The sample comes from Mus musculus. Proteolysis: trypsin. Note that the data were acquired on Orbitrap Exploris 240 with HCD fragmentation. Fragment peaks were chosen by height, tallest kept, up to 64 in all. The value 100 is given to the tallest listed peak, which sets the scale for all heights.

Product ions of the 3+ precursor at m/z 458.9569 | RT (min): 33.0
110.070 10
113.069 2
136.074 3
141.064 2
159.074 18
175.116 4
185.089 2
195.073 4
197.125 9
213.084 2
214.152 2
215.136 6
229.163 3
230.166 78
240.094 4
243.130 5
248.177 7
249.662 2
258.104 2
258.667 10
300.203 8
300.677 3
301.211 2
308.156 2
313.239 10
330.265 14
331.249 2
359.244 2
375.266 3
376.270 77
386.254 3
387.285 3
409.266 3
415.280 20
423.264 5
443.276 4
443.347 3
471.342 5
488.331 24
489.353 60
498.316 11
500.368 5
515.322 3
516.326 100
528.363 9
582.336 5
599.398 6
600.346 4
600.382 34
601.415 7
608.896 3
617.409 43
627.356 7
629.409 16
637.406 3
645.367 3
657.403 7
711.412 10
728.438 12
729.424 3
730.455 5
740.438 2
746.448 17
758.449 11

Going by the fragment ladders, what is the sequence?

At charge 3+, a precursor m/z of 458.9569 gives a neutral mass of 1373.849 Da.

y-ion ladder, read starting at the C-terminus, from H2O plus a proton (19.018):
y1 376.270: +357.252 = K(+229.16)
y2 489.353: +113.083 = L/I
y3 617.409: +128.056 = Q
y4 746.448: +129.039 = E
MH+ - last y ion: 628.41 = an unread stretch

b ladder, starting at 1.007 for a proton, read from the N-terminus:
b2 159.074: +158.067 = a gap that may be A + S, or G + T (this step gives no order)
b3 516.326: +357.252 = K(+229.16)
b4 629.409: +113.083 = L/I
b5 758.449: +129.040 = E
Mass difference, last b ion to MH+ minus H2O: 598.40 = an unread stretch

The steps fix {158.067}K[TMT6plex]LEQLK[TMT6plex], where a mass stands for residues that they leave open. I and L are not distinguished.

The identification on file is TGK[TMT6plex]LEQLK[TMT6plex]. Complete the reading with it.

158.067 Da is TG, whose residues add up to 158.069.
Total: 1373.865 Da calculated, 1373.849 Da from the precursor.

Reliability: almost certain
Marked peaks: b3 = 516.326, tag ion = 230.166, y1 = 376.270, y2 = 489.353, y3 = 617.409, y3-NH3 = 600.382, a3 = 488.331, int. GK[TMT6plex] = 415.280, b2 = 159.074, y4 = 746.448, b4 = 629.409, y4-H2O = 728.438, b5 = 758.449, b3-H2O = 498.316, b3^2 = 258.667, int. GK[TMT6plex]L = 528.363, a4 = 601.415, int. GK[TMT6plex]LE = 657.403, y3-H2O = 599.398, int. LE-CO = 215.136, int. LE = 243.130, a5 = 730.455, y2-H2O = 471.342, int. EQ-H2O = 240.094, y7^2 = 637.406, int. GK[TMT6plex]-CO = 387.285, y4-NH3 = 729.424, y6^2 = 608.896, b5-H2O = 740.438, y1-NH3 = 359.244, int. EQ = 258.104, b2-H2O = 141.064, b3-H2O^2 = 249.662